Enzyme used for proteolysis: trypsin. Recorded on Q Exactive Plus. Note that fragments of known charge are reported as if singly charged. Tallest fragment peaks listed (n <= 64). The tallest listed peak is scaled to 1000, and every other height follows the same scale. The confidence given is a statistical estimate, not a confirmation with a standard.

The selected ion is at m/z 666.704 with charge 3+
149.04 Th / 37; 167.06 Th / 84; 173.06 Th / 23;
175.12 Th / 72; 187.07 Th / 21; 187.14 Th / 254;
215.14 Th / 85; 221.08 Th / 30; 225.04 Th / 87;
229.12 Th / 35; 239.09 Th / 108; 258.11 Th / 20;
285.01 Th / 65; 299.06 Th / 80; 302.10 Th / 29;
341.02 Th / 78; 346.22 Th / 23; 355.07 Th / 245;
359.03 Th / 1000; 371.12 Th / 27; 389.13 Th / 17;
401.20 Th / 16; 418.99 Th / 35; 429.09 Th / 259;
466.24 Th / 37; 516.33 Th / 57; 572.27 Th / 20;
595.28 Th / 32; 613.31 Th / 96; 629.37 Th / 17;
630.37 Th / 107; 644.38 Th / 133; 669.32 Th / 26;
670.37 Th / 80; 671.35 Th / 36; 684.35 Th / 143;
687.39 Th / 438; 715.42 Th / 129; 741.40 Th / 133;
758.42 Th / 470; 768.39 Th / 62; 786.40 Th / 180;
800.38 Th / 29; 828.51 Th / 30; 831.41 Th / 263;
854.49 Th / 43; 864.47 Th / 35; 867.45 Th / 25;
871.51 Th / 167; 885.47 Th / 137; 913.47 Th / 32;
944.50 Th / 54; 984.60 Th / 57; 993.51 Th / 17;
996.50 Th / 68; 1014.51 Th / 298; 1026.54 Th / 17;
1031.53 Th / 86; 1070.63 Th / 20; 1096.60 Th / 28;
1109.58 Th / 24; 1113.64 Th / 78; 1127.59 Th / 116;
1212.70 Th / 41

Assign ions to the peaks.
175.12 is y1+ +R; 346.22 is y2+ +K[Carbamyl]; 516.33 is y4+ +GL; 630.37 is y5+ +N; 687.39 is y6+ +G; 758.42 is y7+ +A; 871.51 is y8+ +L; 984.60 is y9+ +L; 1113.64 is y10+ +E; 1212.70 is y11+ +V; 215.14 is b2+ +TL; 401.20 is b4+ +GE; 786.40 is b8+; 885.47 is b9+ +V; 1014.51 is b10+ +E; 1127.59 is b11+ +L; 670.37 is y6-NH3+; 741.40 is y7-NH3+; 854.49 is y8-NH3+; 1096.60 is y10-NH3+; 669.32 is b7-H2O+; 768.39 is b8-H2O+; 867.45 is b9-H2O+; 996.50 is b10-H2O+; 1109.58 is b11-H2O+; 187.14 is a2+; 187.07 is internal GE; 229.12 is internal VE; 258.11 is internal GEA

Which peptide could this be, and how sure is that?
TLGEASQVVELLAGNGLK[Carbamyl]R
Match confidence: 90%

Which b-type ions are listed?
b2, b4, b8, b9, b10 and b11.

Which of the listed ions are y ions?
y1, y2, y4, y5, y6, y7, y8, y9, y10 and y11.

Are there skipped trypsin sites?
No site was missed.

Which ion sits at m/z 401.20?
The signal at m/z 401.20 corresponds to b4+, namely the first 4 residues (TLGE), charge 1+.